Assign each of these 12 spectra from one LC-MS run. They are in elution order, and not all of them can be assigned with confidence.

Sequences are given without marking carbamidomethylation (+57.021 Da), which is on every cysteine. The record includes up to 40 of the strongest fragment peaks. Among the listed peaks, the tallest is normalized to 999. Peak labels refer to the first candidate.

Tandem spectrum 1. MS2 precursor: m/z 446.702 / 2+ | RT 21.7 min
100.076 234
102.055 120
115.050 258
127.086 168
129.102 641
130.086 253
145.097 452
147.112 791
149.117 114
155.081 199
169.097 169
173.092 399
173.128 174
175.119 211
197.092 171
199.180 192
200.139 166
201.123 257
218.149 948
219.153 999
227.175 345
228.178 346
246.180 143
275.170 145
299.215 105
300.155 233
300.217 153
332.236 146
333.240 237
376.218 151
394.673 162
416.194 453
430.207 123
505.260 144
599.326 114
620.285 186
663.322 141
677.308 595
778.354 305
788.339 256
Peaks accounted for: imm(E) = 102.06 | b1 = 115.05 | y1-H2O = 129.10 | y1-NH3 = 130.09 | y1 = 147.11 | y2-H2O = 200.14 | y2-NH3 = 201.12 | y2 = 218.15 | y3 = 275.17 | y4 = 376.22 | y5 = 505.26 | y6 = 620.29 | y7 = 677.31 | y8 = 778.35
Proposed sequence: [Carbamyl]-ATGDETGAK
Probability: 0.99
Mods: carbamylation on the N-terminus | From protein: Small ribosomal subunit protein eS1 (RPS3A, P61247)

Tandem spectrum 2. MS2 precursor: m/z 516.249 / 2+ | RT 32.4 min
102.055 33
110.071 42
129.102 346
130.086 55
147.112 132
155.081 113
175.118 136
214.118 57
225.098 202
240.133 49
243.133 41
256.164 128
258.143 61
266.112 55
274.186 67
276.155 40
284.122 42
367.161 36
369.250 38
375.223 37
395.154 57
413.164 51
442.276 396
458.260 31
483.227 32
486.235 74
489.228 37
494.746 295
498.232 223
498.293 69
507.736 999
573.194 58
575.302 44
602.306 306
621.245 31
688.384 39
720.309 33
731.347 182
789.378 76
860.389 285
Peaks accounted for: imm(E) = 102.06 | y1 = 175.12 | y2 = 274.19 | b2-NH3 = 284.12 | b3-NH3 = 413.16 | y4 = 442.28 | precursor-NH3++ = 507.74 | b4-NH3 = 573.19 | y5 = 602.31 | y6 = 731.35 | y7 = 860.39
Proposed sequence: [Carbamyl]-KEECPAVR
Probability: 0.99
Mods: carbamylation on the N-terminus | From protein: Protein disulfide-isomerase (P4HB, P07237)

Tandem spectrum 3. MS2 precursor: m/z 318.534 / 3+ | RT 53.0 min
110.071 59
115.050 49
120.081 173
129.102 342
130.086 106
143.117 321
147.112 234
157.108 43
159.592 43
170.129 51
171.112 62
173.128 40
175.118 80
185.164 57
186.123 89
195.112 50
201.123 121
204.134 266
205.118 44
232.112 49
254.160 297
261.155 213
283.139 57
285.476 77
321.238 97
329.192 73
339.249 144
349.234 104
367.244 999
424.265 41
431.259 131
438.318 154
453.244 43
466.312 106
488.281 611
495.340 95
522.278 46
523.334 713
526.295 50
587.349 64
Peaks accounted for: GG internal = 115.05 | y1-H2O = 129.10 | y1-NH3 = 130.09 | GL-CO internal = 143.12 | y1 = 147.11 | y4++ = 159.59 | GL internal = 171.11 | b3-H2O++ = 175.12 | y2-H2O = 186.12 | y2 = 204.13 | b2 = 254.16 | y3 = 261.16 | a3 = 339.25 | b3-H2O = 349.23 | b3 = 367.24 | y5 = 431.26 | a4 = 438.32 | b4 = 466.31 | y6 = 488.28 | a5 = 495.34 | b5 = 523.33 | y7 = 587.35
Proposed sequence: RPIVGLGGGK
Probability: 0.99
Mods: none | From protein: Four and a half LIM domains protein 3 (FHL3, Q13643)

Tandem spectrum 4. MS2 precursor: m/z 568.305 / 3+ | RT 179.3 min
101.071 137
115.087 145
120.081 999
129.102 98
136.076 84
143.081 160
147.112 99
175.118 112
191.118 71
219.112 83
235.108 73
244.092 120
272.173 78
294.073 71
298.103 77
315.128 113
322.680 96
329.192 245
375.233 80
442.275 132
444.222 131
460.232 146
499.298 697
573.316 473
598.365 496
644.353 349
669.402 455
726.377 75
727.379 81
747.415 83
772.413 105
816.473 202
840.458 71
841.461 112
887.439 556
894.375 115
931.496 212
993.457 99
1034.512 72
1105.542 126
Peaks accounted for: imm(Q) = 101.07 | imm(F) = 120.08 | y1 = 175.12 | FA-CO internal = 191.12 | FA internal = 219.11 | QD internal = 244.09 | y2 = 272.17 | AQD internal = 315.13 | b6++ = 322.68 | y3 = 329.19 | y4 = 442.28 | b8++ = 444.22 | b4 = 460.23 | y5 = 499.30 | b5 = 573.32 | y6 = 598.37 | b6 = 644.35 | y7 = 669.40 | b7 = 772.41 | y8 = 816.47 | b8 = 887.44 | y9 = 931.50 | b9 = 1034.51 | b10 = 1105.54
Proposed sequence: RMTALAQDFAVGLGPR
Probability: 0.99
Mods: none | From protein: Carnitine O-palmitoyltransferase 1, liver isoform (CPT1A, P50416)

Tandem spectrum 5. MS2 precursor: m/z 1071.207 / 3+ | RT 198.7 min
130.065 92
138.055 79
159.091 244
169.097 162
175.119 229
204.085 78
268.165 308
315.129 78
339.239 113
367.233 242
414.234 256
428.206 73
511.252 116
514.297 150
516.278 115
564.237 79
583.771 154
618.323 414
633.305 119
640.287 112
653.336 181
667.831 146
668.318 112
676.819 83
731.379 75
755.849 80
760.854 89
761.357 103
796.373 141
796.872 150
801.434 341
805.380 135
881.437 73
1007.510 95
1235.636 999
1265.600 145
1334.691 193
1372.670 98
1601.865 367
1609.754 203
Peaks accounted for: imm(W) = 159.09 | AP internal = 169.10 | PAV internal = 268.17 | PAVV internal = 367.23 | y5 = 516.28 | b11++ = 583.77 | y12++ = 618.32 | b12++ = 633.31 | y6 = 653.34 | b13++ = 676.82 | b14-H2O++ = 760.85 | b14-H2O++ isotope = 761.36 | b15-H2O++ = 796.37 | b15-NH3++ = 796.87 | y16++ = 801.43 | b15++ = 805.38 | y12 = 1235.64 | b12 = 1265.60 | y16 = 1601.87 | b15 = 1609.75
Proposed sequence: INNAHTIGCNAVSWAPAVVPGSLIDHPSGQK as its M+1 isotope
Probability: 0.90
Mods: only the fixed ones | From protein: Protein SEC13 homolog (SEC13, P55735)

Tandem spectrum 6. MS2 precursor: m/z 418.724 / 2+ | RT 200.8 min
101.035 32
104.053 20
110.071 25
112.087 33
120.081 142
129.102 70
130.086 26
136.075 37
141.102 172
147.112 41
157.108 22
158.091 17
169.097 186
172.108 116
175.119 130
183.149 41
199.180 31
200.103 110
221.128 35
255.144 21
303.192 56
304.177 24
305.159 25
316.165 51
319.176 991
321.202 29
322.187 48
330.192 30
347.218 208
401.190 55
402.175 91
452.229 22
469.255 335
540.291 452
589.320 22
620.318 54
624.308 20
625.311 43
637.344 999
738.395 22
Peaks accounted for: b1 = 101.04 | imm(R-NH3) = 112.09 | imm(F) = 120.08 | PA-CO internal = 141.10 | y1-H2O = 157.11 | y1-NH3 = 158.09 | PA internal = 169.10 | a2 = 172.11 | y1 = 175.12 | b2 = 200.10 | y2-H2O = 304.18 | y2-NH3 = 305.16 | PAF internal = 316.17 | y5++ = 319.18 | y2 = 322.19 | y3-NH3 = 452.23 | y3 = 469.26 | y4 = 540.29 | y5-NH3 = 620.32 | y5 = 637.34
Proposed sequence: [Carbamyl]-GVPAFFR
Probability: 0.99
Mods: carbamylation on the N-terminus | From protein: 5'-3' exoribonuclease 2 (XRN2, Q9H0D6)

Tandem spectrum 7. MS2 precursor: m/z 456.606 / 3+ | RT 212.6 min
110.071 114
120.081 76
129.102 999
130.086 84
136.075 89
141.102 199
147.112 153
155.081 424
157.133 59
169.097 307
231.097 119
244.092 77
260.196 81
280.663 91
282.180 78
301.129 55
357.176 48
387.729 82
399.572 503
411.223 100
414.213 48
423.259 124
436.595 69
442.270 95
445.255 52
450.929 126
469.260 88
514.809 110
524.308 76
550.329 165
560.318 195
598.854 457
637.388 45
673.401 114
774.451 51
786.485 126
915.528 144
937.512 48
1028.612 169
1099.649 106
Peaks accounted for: imm(H) = 110.07 | y1-H2O = 129.10 | y1-NH3 = 130.09 | imm(Y) = 136.08 | y1 = 147.11 | y2 = 260.20 | y4++ = 280.66 | PAL internal = 282.18 | y10+++ = 399.57 | PALE internal = 411.22 | LHY internal = 414.21 | y3 = 423.26 | precursor-NH3+++ = 450.93 | y8++ = 514.81 | PALEL internal = 524.31 | y9++ = 550.33 | y4 = 560.32 | y10++ = 598.85 | PALELL internal = 637.39 | y5 = 673.40 | y6 = 786.49 | y7 = 915.53 | y8 = 1028.61 | y9 = 1099.65
Proposed sequence: [Carbamyl]-KPALELLHYLK
Probability: 0.99
Mods: carbamylation on the N-terminus | From protein: Small ribosomal subunit protein mS29 (DAP3, P51398)

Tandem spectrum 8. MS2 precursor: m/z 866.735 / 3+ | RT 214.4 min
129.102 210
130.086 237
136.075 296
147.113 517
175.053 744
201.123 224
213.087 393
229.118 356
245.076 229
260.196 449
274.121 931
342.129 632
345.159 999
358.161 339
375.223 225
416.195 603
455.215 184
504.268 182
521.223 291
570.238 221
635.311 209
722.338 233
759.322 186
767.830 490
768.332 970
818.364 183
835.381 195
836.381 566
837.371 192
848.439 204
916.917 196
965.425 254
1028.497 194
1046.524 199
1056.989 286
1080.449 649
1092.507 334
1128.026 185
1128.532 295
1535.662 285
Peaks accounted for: y1-H2O = 129.10 | y1-NH3 = 130.09 | y1 = 147.11 | y20++ = 1056.99 | y21++ = 1092.51 | y22++ = 1128.03 | y22++ isotope = 1128.53
Proposed sequence: [Acetyl]-MVAAATNNLCEAANAAVQGHASQEK
Probability: 0.60

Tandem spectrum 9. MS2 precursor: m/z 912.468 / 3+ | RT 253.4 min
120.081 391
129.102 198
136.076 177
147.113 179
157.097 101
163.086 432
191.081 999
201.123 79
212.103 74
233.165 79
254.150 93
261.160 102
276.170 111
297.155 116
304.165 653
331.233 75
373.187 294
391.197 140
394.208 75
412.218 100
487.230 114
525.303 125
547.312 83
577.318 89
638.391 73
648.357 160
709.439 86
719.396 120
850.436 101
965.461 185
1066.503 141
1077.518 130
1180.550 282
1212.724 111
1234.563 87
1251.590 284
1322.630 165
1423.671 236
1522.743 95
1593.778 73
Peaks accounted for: imm(F) = 120.08 | y1-H2O = 129.10 | y1 = 147.11 | a1 = 163.09 | b1 = 191.08 | IS internal = 201.12 | NP internal = 212.10 | a2 = 276.17 | b2 = 304.17 | y3 = 331.23 | b3-H2O = 373.19 | b3 = 391.20 | ISNP internal = 412.22 | b4-H2O = 487.23 | PNSII internal = 525.30 | y5 = 547.31 | PNSIIL internal = 638.39 | y6 = 648.36 | y7 = 719.40 | y8 = 850.44 | y9 = 965.46 | y10 = 1066.50 | y11 = 1180.55 | y12-NH3 = 1234.56 | y12 = 1251.59 | y13 = 1322.63 | y14 = 1423.67 | y15 = 1522.74 | y16 = 1593.78
Proposed sequence: [Carbamyl]-FISNPNSIILAVTAANTDMATSEALK
Probability: 0.99
Mods: carbamylation on the N-terminus | From protein: Dynamin-1-like protein (DNM1L, O00429)

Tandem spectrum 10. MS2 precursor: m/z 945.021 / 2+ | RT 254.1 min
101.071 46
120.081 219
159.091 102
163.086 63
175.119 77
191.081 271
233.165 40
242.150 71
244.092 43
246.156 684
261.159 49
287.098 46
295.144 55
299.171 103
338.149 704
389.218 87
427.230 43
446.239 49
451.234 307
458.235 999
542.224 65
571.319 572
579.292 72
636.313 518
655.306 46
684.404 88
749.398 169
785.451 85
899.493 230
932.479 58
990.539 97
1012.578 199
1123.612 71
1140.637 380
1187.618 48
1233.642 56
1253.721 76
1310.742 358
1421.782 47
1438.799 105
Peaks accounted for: imm(Q) = 101.07 | imm(F) = 120.08 | a1 = 163.09 | y1 = 175.12 | b1 = 191.08 | FL-CO internal = 233.17 | LQ internal = 242.15 | y2 = 246.16 | FL internal = 261.16 | LQG internal = 299.17 | b2 = 338.15 | FLQ internal = 389.22 | QGIQ internal = 427.23 | FLQG internal = 446.24 | b3 = 451.23 | y4 = 458.24 | y5 = 571.32 | b4 = 579.29 | b5 = 636.31 | y6 = 684.40 | b6 = 749.40 | y7 = 785.45 | y8 = 899.49 | b8 = 990.54 | y9 = 1012.58 | y10-NH3 = 1123.61 | y10 = 1140.64 | b10-H2O = 1187.62 | y11 = 1253.72 | y12 = 1310.74 | y13-NH3 = 1421.78 | y13 = 1438.80
Proposed sequence: [Carbamyl]-FFLQGIQLNTILPDAR
Probability: 0.90
Mods: carbamylation on the N-terminus | From protein: Lysosome-associated membrane glycoprotein 1 (LAMP1, P11279)

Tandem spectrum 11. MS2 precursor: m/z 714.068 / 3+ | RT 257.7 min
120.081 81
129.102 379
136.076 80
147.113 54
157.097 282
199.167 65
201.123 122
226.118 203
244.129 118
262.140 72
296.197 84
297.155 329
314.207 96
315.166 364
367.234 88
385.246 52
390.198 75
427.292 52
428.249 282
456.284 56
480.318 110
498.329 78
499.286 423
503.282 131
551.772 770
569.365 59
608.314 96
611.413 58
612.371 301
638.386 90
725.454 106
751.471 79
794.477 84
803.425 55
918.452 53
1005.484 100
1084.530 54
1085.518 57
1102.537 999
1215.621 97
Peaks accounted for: a1 = 129.10 | y1 = 147.11 | b1 = 157.10 | LS internal = 201.12 | b2-H2O = 226.12 | b2 = 244.13 | y2 = 262.14 | LLS-H2O internal = 296.20 | b3-H2O = 297.16 | LLS internal = 314.21 | b3 = 315.17 | ALLS internal = 385.25 | y3 = 390.20 | LLSL internal = 427.29 | b4 = 428.25 | b5 = 499.29 | y4 = 503.28 | y10++ = 551.77 | y11++ = 608.31 | b6 = 612.37 | b7 = 725.45 | b8-H2O = 794.48 | y7 = 803.43 | y8 = 918.45 | y9 = 1005.48 | y10-H2O = 1084.53 | y10-NH3 = 1085.52 | y10 = 1102.54 | y11 = 1215.62
Proposed sequence: [Carbamyl]-LSALALLSLLPSDNSVIQDK
Probability: 0.99
Mods: carbamylation on the N-terminus | From protein: Importin-11 (IPO11, Q9UI26)

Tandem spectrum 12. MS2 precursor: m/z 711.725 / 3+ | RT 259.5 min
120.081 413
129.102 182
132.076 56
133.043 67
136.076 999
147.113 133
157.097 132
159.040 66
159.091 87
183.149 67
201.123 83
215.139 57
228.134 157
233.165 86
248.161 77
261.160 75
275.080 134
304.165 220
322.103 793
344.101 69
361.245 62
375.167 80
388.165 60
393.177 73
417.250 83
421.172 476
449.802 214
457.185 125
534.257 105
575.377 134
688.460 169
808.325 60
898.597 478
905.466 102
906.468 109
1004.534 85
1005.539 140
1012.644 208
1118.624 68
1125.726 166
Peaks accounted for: y1-H2O = 129.10 | imm(C(cam)) = 133.04 | imm(Y) = 136.08 | y1 = 147.11 | b1 = 159.04 | SI internal = 201.12 | LT internal = 215.14 | LN internal = 228.13 | y2 = 248.16 | NC internal = 275.08 | b2 = 322.10 | y3 = 361.25 | LNC internal = 388.17 | a3 = 393.18 | b3 = 421.17 | y8++ = 449.80 | b4 = 534.26 | y5 = 575.38 | y6 = 688.46 | b6 = 808.33 | y8 = 898.60 | y9 = 1012.64 | y10 = 1125.73
Proposed sequence: [Carbamyl]-DYVLNCSILNPLLTLLTK
Probability: 0.99
Mods: carbamylation on the N-terminus | From protein: Importin subunit alpha-7 (KPNA6, O60684)

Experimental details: Source species: Homo sapiens. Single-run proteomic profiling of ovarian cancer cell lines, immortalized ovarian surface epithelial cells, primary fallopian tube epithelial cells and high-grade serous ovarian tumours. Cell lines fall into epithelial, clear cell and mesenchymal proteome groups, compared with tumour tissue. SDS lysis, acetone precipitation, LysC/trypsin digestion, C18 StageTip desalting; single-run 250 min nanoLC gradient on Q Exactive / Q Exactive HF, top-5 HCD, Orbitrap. Proteolysis: trypsin. Tandem mass spectra were obtained by HCD.